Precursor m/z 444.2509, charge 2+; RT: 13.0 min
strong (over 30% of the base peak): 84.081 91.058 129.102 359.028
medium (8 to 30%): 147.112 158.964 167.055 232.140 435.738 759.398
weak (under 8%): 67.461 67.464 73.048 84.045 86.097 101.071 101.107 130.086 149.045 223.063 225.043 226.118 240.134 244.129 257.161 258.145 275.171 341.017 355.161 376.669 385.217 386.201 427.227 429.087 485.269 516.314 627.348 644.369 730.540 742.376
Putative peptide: KDQLQQK 0.99
Elemental formula: C37H66N12O13; Calculated mass: 886.4872 Da; Precursor error: +0.0 ppm; Intensity explained: 51%; Organism: Homo sapiens; Order taken from the database: none
Explained peaks:
84.045: immonium Q-NH3
84.081: immonium K-NH3
86.097: immonium L/I
101.071: immonium Q
101.107: a_1
129.102: y_1-H2O
130.086: y_1-NH3
147.112: y_1
226.118: b_2-H2O
244.129: b_2
257.161: y_2-H2O
258.145: y_2-NH3
275.171: y_2
355.161: b_3-NH3
385.217: y_3-H2O
386.201: y_3-NH3
435.738: precursor-NH3 2+
485.269: b_4
516.314: y_4
627.348: y_5-NH3
644.369: y_5
742.376: y_6-NH3
759.398: y_6

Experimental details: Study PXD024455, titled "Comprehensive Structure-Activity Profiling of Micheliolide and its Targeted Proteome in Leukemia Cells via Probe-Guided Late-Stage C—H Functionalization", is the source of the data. Sample species: Homo sapiens. Conditions of this sample: strain: M9-ENL1; material: cell lysate; extract: neutravidin pull-down with biotinylated micheliolide probe. Peptides were produced with trypsin as the protease. Setup: Q Exactive Plus, HCD.